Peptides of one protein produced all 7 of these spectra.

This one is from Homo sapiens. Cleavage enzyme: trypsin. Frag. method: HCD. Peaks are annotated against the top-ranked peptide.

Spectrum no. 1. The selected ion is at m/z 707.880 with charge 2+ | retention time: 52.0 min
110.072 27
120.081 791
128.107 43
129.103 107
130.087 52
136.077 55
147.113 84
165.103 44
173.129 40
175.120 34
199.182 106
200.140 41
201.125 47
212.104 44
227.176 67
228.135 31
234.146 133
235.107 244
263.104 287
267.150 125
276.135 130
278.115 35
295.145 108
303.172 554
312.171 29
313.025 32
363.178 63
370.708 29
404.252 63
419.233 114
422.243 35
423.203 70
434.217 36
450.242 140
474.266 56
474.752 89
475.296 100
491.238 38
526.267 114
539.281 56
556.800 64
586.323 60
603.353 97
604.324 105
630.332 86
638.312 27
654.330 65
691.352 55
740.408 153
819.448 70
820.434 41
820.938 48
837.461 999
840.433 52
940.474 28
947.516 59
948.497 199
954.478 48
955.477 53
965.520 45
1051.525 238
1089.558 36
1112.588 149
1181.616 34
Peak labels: 110.072 = immonium H, 120.081 = immonium F, 128.107 = a1, 129.103 = y1-H2O, 130.087 = y1-NH3, 147.113 = y1, 173.129 = LS-CO internal, 201.125 = LS internal, 234.146 = y2, 267.150 = FF-CO internal, 276.135 = FQ internal, 295.145 = FF internal, 303.172 = b2, 363.178 = QPH internal, 370.708 = y7++, 404.252 = y4, 419.233 = y8++, 422.243 = a3, 423.203 = FFQ internal, 434.217 = PHQA internal, 450.242 = b3, 474.752 = y9-NH3++, 491.238 = QPHQ internal, 556.800 = y10++, 586.323 = y6-NH3, 603.353 = y6, 604.324 = PHQAGL internal, 630.332 = y11++, 740.408 = y7, 819.448 = y8-H2O, 820.434 = y8-NH3, 837.461 = y8, 940.474 = b7, 947.516 = y9-H2O, 948.497 = y9-NH3, 965.520 = y9, 1112.588 = y10, 1181.616 = b10
Top hit: [+42.0106]-LFFQPHQAGLSK
Probability: 0.99

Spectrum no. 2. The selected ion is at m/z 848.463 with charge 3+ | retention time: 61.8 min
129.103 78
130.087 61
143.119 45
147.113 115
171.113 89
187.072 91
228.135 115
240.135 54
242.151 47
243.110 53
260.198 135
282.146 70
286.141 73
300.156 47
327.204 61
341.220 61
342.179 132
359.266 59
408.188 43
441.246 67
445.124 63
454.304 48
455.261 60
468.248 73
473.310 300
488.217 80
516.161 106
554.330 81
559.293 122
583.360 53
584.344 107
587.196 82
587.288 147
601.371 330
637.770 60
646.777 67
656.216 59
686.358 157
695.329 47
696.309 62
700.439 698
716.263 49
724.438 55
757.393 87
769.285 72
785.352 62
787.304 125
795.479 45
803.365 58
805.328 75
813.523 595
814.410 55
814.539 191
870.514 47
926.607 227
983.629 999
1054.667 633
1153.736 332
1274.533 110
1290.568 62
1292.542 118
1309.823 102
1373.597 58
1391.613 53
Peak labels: 129.103 = y1-H2O, 130.087 = y1-NH3, 143.119 = VA-CO internal, 147.113 = y1, 171.113 = VA internal, 187.072 = b2, 228.135 = VQ internal, 242.151 = AGI internal, 243.110 = QN internal, 260.198 = y2, 282.146 = PTT-H2O internal, 286.141 = b3, 300.156 = PTT internal, 327.204 = NVL internal, 341.220 = LVQ internal, 342.179 = VQN internal, 359.266 = y3, 441.246 = VQNV internal, 454.304 = ILVQ internal, 455.261 = LVQN internal, 473.310 = y4, 584.344 = y5-NH3, 601.371 = y5, 700.439 = y6, 813.523 = y7, 926.607 = y8, 983.629 = y9, 1054.667 = y10, 1153.736 = y11, 1309.823 = y13
Top hit: EGVC[+57.0215]AASLPTTM[+15.9949]GVVAGILVQNVLK
Probability: 0.99

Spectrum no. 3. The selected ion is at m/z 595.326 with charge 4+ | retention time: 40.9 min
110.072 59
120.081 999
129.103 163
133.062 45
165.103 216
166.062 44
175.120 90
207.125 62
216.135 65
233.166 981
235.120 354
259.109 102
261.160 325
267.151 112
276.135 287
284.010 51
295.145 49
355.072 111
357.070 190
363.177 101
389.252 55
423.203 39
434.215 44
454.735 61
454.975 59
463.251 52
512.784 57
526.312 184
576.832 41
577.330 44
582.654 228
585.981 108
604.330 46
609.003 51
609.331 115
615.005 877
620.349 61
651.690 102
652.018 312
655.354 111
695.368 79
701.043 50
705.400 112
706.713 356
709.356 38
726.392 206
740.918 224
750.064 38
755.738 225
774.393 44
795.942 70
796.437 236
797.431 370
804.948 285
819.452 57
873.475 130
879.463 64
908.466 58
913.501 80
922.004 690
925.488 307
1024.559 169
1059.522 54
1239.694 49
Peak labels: 110.072 = immonium H, 120.081 = immonium F, 175.120 = y1, 207.125 = PH-CO internal, 216.135 = SK internal, 233.166 = a2, 235.120 = PH internal, 261.160 = b2, 267.151 = FF-CO internal, 276.135 = FQ internal, 295.145 = FF internal, 363.177 = QPH internal, 389.252 = y3, 423.203 = FFQ internal, 434.215 = PHQA internal, 454.735 = y8-NH3++, 463.251 = y8++, 512.784 = y9++, 526.312 = y4, 576.832 = y10++, 577.330 = y10++ isotope, 582.654 = y16+++, 615.005 = y17+++, 620.349 = y11++, 655.354 = y5, 705.400 = y13++, 706.713 = y19+++, 726.392 = y6, 740.918 = y14++, 755.738 = y20+++, 795.942 = y15-H2O++, 796.437 = y15-NH3++, 797.431 = y7, 804.948 = y15++, 873.475 = y16++, 908.466 = y8-NH3, 922.004 = y17++, 925.488 = y8, 1024.559 = y9, 1239.694 = y11
Top hit: LFFQPHQAGLSKVQAAEHTLR
Probability: 0.99

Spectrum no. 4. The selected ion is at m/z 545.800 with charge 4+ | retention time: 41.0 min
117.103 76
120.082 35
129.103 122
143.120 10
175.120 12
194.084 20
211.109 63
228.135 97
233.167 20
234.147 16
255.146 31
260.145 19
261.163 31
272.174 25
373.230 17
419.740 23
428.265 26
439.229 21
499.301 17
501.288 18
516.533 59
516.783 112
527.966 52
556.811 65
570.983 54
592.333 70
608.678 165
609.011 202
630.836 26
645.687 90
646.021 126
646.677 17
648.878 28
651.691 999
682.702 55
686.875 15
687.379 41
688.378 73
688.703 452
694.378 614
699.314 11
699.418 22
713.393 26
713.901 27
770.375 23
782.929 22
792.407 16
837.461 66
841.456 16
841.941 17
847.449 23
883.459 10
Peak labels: 175.120 = y1, 211.109 = b2-NH3, 228.135 = b2, 255.146 = y2-NH3, 272.174 = y2, 428.265 = y7++, 499.301 = y4, 527.966 = y13+++, 556.811 = y9++, 570.983 = y14+++, 592.333 = y10++, 608.678 = y15+++, 609.011 = y15+++ isotope, 648.878 = y11++, 651.691 = y16+++, 694.378 = y17+++, 699.418 = y6, 713.393 = y12++, 782.929 = y13-NH3++, 841.456 = b14++, 847.449 = y14-NH3++
Top hit: VQELERELAQERSLQVPR
Probability: 0.90

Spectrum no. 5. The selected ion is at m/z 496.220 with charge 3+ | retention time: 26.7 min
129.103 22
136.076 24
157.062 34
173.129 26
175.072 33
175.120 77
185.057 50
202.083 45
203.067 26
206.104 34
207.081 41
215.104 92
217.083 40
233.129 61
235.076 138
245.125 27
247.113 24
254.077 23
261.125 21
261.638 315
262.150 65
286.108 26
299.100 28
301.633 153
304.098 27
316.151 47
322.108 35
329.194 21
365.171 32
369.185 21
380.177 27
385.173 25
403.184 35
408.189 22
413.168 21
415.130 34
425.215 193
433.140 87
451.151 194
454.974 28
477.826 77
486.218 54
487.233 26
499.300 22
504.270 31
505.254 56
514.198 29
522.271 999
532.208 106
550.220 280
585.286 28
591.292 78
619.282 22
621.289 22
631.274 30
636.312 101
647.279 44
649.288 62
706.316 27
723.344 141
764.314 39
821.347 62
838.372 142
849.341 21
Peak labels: 136.076 = immonium Y, 157.062 = SS-H2O internal, 175.072 = SS internal, 175.120 = y1, 185.057 = DS-H2O internal, 202.083 = SN internal, 203.067 = DS internal, 207.081 = a2, 215.104 = VD internal, 217.083 = SE internal, 233.129 = PY-CO internal, 235.076 = b2, 245.125 = y2-NH3, 261.125 = PY internal, 261.638 = y4++, 262.150 = y2, 304.098 = b3-H2O, 316.151 = SEV internal, 322.108 = b3, 403.184 = SSEV internal, 408.189 = y3-NH3, 425.215 = y3, 433.140 = b4-H2O, 451.151 = b4, 486.218 = b5-CH4SO, 522.271 = y4, 532.208 = b5-H2O, 550.220 = b5, 585.286 = b6-CH4SO, 619.282 = y5-NH3, 631.274 = b6-H2O, 636.312 = y5, 649.288 = b6, 706.316 = y6-NH3, 723.344 = y6, 764.314 = b7, 821.347 = y7-NH3, 838.372 = y7
Top hit: M[+15.9949]SSEVVDSNPYSR
Probability: 0.90

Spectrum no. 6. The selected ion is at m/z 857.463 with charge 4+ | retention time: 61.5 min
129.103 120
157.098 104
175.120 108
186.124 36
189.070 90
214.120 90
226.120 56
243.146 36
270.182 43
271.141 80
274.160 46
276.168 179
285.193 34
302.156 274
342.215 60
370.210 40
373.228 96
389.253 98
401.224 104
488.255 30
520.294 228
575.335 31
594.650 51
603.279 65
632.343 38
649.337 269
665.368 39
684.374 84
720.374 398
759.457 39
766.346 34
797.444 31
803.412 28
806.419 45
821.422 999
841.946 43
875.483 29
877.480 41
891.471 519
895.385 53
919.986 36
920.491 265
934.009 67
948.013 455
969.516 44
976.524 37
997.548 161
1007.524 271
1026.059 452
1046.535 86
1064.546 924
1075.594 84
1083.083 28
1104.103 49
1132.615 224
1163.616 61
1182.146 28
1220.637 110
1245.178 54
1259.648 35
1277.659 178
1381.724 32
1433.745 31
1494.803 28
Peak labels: 129.103 = VG-CO internal, 157.098 = VG internal, 175.120 = y1, 186.124 = y3-H2O++, 189.070 = b2, 214.120 = GVG internal, 270.182 = GIV internal, 271.141 = GVGG internal, 274.160 = a3, 276.168 = y2, 302.156 = b3, 373.228 = a4, 389.253 = y3, 401.224 = b4, 488.255 = b5, 520.294 = y4, 594.650 = b16+++, 603.279 = b6, 632.343 = b17+++, 649.337 = y5, 665.368 = b18+++, 684.374 = b19+++, 720.374 = y6, 766.346 = b7, 803.412 = y7-H2O, 806.419 = b14++, 821.422 = y7, 891.471 = b16++, 895.385 = b8, 920.491 = y8, 948.013 = b17++, 997.548 = b18++, 1007.524 = y9, 1026.059 = b19++, 1046.535 = y10-H2O, 1064.546 = y10, 1075.594 = b20++, 1104.103 = b21++, 1132.615 = b22++, 1163.616 = y11, 1182.146 = b23++, 1220.637 = y12, 1245.178 = b25-H2O++, 1259.648 = y13-H2O, 1277.659 = y13, 1433.745 = y15
Top hit: MGIVSDYEKIRTFAVAIVGVGGVGSVTAEMLTR
Probability: 0.99

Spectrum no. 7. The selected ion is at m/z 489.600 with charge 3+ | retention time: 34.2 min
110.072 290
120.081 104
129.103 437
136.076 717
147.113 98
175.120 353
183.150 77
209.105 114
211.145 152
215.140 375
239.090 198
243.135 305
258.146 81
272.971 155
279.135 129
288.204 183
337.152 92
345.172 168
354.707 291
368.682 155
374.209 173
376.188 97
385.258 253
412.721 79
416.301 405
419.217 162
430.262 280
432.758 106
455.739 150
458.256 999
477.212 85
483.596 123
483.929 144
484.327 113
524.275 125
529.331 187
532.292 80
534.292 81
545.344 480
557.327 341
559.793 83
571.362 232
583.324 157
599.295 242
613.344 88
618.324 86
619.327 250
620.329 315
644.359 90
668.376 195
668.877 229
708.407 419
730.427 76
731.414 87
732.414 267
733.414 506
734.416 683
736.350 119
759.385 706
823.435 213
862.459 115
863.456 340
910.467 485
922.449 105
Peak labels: 136.076 = immonium Y, 175.120 = y1, 258.146 = EK internal, 288.204 = y2, 345.172 = b3, 354.707 = y5++, 416.301 = y3, 430.262 = a4, 455.739 = y7++, 458.256 = b4, 483.596 = prec-H2O+++, 483.929 = prec-NH3+++, 529.331 = a5, 534.292 = YEKI internal, 545.344 = y4, 557.327 = b5, 644.359 = b6, 708.407 = y5, 759.385 = b7, 823.435 = y6, 910.467 = y7, 922.449 = b8
Top hit: RMGIVSDYEKIR
Probability: 0.99

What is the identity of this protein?
Ubiquitin-like modifier-activating enzyme 5 (UBA5, Q9GZZ9).

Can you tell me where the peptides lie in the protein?
VQELERELAQERSLQVPR (12-29), MSSEVVDSNPYSR (43-55), RMGIVSDYEKIR (61-72), MGIVSDYEKIRTFAVAIVGVGGVGSVTAEMLTR (62-94), LFFQPHQAGLSK (116-127), LFFQPHQAGLSKVQAAEHTLR (116-136), EGVCAASLPTTMGVVAGILVQNVLK (247-271).

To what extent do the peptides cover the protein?
111/404 residues (27%).